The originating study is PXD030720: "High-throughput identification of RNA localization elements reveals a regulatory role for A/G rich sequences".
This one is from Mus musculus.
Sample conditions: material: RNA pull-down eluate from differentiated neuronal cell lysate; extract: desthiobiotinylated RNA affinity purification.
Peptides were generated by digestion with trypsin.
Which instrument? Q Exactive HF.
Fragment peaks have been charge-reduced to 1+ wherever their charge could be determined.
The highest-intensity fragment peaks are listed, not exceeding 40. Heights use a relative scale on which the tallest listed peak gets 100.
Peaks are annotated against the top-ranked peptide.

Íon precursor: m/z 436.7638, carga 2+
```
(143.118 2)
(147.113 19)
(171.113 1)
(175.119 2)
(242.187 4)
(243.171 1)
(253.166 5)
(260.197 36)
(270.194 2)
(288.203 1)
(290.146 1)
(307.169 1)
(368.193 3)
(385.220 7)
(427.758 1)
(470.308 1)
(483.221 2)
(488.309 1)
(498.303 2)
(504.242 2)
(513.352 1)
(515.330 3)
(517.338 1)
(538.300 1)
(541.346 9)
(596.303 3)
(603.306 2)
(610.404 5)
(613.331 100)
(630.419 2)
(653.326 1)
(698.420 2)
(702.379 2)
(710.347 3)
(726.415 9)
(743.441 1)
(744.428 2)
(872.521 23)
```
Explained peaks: 613.331 b5, 260.197 y2, 872.521 p, 147.113 y1, 726.415 b6, 385.220 b3, 253.166 b2-NH3, 242.187 y2-H2O, 596.303 b5-NH3, 368.193 b3-NH3, 498.303 b4, 698.420 a6, 270.194 b2, 427.758 p-H2O++, 307.169 b5++, 488.309 y4, 243.171 y2-NH3, 470.308 a4
Candidate sequences:
#1 IRDIDLK, 0.99
PTMs: none; Elemental formula: C38H69N11O12; Theoretical neutral mass: 871.5127 Da; Precursor error: +0.4 ppm; Bonds covered: 5 of 6; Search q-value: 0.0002; Residues whose order the peaks leave open: I1-R2